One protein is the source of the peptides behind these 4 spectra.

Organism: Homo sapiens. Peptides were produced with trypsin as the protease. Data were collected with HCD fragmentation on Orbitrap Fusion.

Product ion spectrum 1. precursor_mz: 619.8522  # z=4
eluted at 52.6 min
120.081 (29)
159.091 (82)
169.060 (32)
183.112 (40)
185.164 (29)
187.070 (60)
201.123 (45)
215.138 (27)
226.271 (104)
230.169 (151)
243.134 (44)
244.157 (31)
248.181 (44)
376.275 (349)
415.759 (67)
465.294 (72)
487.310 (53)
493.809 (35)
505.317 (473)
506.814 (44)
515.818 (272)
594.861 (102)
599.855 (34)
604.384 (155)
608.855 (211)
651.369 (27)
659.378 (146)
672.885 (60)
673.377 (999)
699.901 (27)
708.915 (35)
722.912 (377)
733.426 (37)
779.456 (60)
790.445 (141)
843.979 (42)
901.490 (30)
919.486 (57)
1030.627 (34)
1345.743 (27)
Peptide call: [TMT6plex]-NK[TMT6plex]EVTWEVLEGEVEK[TMT6plex]
Confidence: near certain, 99%
Peaks accounted for:
673.377	b7²⁺
505.317	y2
722.912	b8²⁺
376.275	y1
515.818	b5²⁺
608.855	b6²⁺
604.384	y3
230.169	whole tag
790.445	y5
159.091	W immonium
465.294	b4²⁺
415.759	b3²⁺
779.456	b9²⁺
187.070	internal-EG
919.486	y6
487.310	y2-H2O
201.123	internal-VT
506.814	b5-H2O²⁺
243.134	internal-LE
843.979	b10²⁺
183.112	internal-VT-H2O
733.426	y4
599.855	b6-H2O²⁺
1030.627	b5
169.060	internal-EG-H2O
244.157	y2-H2O²⁺
1345.743	b7
215.138	internal-LE-CO

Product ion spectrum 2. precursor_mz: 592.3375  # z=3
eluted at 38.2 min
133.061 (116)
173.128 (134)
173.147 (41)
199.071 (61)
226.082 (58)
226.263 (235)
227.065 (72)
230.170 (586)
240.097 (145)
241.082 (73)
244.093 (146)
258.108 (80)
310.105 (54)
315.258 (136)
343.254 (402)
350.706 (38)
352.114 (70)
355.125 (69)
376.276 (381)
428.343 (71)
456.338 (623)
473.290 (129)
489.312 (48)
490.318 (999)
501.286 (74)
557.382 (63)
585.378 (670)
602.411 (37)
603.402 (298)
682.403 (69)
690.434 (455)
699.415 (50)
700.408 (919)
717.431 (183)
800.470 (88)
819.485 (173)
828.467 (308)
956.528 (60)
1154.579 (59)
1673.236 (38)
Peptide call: [TMT6plex]-IIEDQQESLNK[TMT6plex]
Confidence: near certain, 99%
Peaks accounted for:
490.318	y2
700.408	b4
585.378	b3
456.338	b2
230.170	whole tag
690.434	y4
343.254	b1
376.276	y1
828.467	b5
603.402	y3
819.485	y5
244.093	internal-DQ
240.097	internal-QE-H2O
315.258	a1
473.290	y2-NH3
800.470	a5
258.108	internal-QE
428.343	a2
682.403	b4-H2O
557.382	a3
956.528	b6
1154.579	b8-H2O

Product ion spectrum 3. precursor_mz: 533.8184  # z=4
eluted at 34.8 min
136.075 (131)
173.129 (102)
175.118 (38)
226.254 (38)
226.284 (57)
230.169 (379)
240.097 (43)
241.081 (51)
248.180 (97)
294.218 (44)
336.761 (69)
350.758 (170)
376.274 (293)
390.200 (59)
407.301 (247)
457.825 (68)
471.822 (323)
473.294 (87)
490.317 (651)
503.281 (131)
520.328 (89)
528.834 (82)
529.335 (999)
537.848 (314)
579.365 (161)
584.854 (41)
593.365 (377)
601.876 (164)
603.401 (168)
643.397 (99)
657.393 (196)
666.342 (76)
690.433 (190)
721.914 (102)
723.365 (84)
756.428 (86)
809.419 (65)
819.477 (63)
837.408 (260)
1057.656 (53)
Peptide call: [TMT6plex]-K[TMT6plex]IIEDQQESLNK[TMT6plex]
Confidence: near certain, 99%
Peaks accounted for:
529.335	b5²⁺
490.317	y2
230.169	whole tag
593.365	b6²⁺
471.822	b4²⁺
376.274	y1
407.301	b3²⁺
657.393	b7²⁺
690.433	y4
350.758	b2²⁺
603.401	y3
721.914	b8²⁺
520.328	b5-H2O²⁺
473.294	y2-NH3
756.428	b9-H2O²⁺
819.477	y5
1057.656	b5
294.218	b1²⁺
584.854	b6-NH3²⁺

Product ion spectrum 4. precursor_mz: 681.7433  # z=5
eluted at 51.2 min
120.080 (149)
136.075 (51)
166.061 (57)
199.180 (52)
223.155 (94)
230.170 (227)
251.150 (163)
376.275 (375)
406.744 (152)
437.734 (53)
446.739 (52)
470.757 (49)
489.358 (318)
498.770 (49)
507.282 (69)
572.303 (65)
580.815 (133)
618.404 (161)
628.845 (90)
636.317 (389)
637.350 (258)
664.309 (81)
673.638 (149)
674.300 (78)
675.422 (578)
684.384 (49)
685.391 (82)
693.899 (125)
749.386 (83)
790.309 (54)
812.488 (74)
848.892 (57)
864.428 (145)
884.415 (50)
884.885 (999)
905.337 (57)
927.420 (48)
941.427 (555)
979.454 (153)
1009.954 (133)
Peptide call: [TMT6plex]-FSGDLDDQTC[Carbamidomethyl]REDLHILFSNHGEIK[TMT6plex]
Confidence: near certain, 99%
Peaks accounted for:
884.885	b13²⁺
675.422	y4
941.427	b14²⁺
636.317	b4
376.275	y1
489.358	y2
230.170	whole tag
251.150	internal-LH
618.404	y3
979.454	b7
406.744	y5²⁺
673.638	b15³⁺
120.080	F immonium
864.428	b6
580.815	y8²⁺
1009.954	b15²⁺
693.899	y10²⁺
223.155	internal-LH-CO
628.845	y9-NH3²⁺
685.391	y10-NH3²⁺
812.488	y5
507.282	y7²⁺
572.303	y8-NH3²⁺
498.770	y7-NH3²⁺

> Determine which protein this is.
Lupus La protein (SSB, P05455).

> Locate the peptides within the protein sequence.
FSGDLDDQTCREDLHILFSNHGEIK (236-260), NKEVTWEVLEGEVEK (298-312), KIIEDQQESLNK (317-328), IIEDQQESLNK (318-328).

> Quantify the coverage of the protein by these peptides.
Residues covered: 52; residues in the protein: 408; coverage: 13%.